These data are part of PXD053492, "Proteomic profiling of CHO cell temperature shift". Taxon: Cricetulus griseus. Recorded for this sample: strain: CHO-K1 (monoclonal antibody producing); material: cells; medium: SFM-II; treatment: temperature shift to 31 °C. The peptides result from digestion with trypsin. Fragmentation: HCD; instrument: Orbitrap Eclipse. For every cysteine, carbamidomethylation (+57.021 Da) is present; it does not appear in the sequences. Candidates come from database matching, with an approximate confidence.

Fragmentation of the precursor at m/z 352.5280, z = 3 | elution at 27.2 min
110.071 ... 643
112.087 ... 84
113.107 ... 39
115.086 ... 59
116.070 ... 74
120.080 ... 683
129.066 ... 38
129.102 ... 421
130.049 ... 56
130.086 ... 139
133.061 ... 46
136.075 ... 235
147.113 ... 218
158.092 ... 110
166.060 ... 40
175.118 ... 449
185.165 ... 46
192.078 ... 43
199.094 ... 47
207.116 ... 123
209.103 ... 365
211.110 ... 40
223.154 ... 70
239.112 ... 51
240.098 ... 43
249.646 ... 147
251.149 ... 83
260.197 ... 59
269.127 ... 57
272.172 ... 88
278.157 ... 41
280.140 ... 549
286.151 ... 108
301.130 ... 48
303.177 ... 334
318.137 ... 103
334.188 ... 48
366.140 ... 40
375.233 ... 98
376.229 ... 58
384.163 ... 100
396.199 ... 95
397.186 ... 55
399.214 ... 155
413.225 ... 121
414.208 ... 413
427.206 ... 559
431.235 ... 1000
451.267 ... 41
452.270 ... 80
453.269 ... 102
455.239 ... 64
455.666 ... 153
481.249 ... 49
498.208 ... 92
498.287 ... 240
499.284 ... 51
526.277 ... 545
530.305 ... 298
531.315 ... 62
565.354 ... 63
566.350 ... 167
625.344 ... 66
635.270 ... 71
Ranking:
1. AHAFVVQQR | confident, 99%
Formula: C47H74N16O12 | Calculated mass: 1054.5672 Da | Mass error: -4.8 ppm | Cleavages seen: 7 of 8 | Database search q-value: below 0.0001 | Precursor neutral mass: 1054.562 Da | Order not fixed by the main ion series: A1-H2
Fragment annotation:
110.071 → imm(H)
112.087 → imm(R-NH3)
120.080 → imm(F)
158.092 → y1-NH3
175.118 → y1
209.103 → b2
280.140 → b3
286.151 → y2-NH3
303.177 → y2
399.214 → a4
413.225 → y3-H2O
414.208 → y3-NH3
427.206 → b4
431.235 → y3
455.239 → internal HAFV
526.277 → b5
530.305 → y4
625.344 → b6